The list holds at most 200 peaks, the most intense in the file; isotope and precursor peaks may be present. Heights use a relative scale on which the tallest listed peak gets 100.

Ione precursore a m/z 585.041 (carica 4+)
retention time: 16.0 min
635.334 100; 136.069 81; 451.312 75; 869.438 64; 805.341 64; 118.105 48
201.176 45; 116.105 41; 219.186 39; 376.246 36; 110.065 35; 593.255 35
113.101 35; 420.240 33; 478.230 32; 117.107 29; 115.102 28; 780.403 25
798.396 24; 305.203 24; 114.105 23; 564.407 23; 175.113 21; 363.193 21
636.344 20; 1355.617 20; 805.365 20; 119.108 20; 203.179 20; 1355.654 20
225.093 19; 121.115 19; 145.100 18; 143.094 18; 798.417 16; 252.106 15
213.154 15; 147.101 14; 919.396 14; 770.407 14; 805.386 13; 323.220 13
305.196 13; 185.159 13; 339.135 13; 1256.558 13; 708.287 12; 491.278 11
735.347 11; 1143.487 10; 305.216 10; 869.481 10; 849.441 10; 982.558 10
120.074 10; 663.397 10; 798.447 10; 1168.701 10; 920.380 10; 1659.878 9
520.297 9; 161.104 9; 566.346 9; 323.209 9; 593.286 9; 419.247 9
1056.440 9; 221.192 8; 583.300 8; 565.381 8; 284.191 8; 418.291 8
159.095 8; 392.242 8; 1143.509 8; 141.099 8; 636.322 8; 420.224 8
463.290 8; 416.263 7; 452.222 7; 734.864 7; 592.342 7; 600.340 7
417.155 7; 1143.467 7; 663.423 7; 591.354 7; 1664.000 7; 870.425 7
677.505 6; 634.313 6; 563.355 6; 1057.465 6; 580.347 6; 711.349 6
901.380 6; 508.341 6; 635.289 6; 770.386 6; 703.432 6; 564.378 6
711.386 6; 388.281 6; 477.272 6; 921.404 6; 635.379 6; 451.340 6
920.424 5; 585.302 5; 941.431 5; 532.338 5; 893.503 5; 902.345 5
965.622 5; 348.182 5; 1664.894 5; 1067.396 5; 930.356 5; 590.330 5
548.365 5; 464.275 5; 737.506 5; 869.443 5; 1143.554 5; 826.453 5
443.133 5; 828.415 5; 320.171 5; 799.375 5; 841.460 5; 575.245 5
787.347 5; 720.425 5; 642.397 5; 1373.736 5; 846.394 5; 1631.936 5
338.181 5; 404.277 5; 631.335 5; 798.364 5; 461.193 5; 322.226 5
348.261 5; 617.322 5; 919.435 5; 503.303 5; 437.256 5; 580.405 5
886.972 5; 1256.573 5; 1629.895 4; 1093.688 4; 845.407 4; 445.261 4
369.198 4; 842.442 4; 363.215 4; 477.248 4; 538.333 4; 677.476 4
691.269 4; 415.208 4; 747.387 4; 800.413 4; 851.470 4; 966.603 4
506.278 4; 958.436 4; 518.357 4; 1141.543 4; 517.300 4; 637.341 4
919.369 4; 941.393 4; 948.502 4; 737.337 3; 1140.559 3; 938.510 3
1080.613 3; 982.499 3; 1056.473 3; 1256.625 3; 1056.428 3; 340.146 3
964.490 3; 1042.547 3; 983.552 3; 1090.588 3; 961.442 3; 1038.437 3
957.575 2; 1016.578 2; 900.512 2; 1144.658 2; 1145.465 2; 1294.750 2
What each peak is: y3 +TSR (363.193) | y4 +D (478.230) | y5 +N[Deamidated] (593.255) | y6 +D (708.287) | y7 +P (805.341) | y8 +N (919.369) | y9 +H (1056.440) | y10 +S (1143.467) | y11 +I (1256.558) | y12 +V (1355.617) | y13^2 +I (734.864) | y14^2 +A (770.386) | b1 +[iTRAQ8plex]-A (376.246) | b2 +S (463.290) | b3 +G (520.297) | b4 +D (635.334) | b5 +Y (798.396) | b6 +A (869.438) | b13 (1629.895) | y4-NH3 (461.193) | y5-H2O (575.245) | y6-NH3 (691.269) | y8-H2O (901.380) | y8-NH3 (902.345) | y9-H2O (1038.437) | b4-H2O (617.322) | b5-H2O (780.403) | a1 (348.261) | a5 (770.407) | internal-ISH-H2O (320.171) | internal-ISH (338.181) | internal-VISH (437.256) | intact tag (305.216) | tag reporter (113.101) | tag reporter (114.105) | tag reporter (115.102) | tag reporter (116.105) | tag reporter (117.107) | tag reporter (118.105) | tag reporter (119.108) | tag reporter (121.115)
Suggested sequence: [iTRAQ8plex]-ASGDYAIVISHNPDN[Deamidated]DTSR, probability 0.99
Modifications: an iTRAQ 8-plex tag on the N-terminus and deamidation on N15; Backbone bonds with an ion: 16 of 18; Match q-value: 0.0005; Residues the ladder does not order: T17-R19

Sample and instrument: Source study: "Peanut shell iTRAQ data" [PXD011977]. The sample was taken from Arachis hypogaea. Sample conditions: run type: fraction series; material: shell; extract: high-pH reversed-phase peptide fraction; itraq channels: mixed treatment conditions. Protein digestion was performed with trypsin. Acquired on TripleTOF 5600.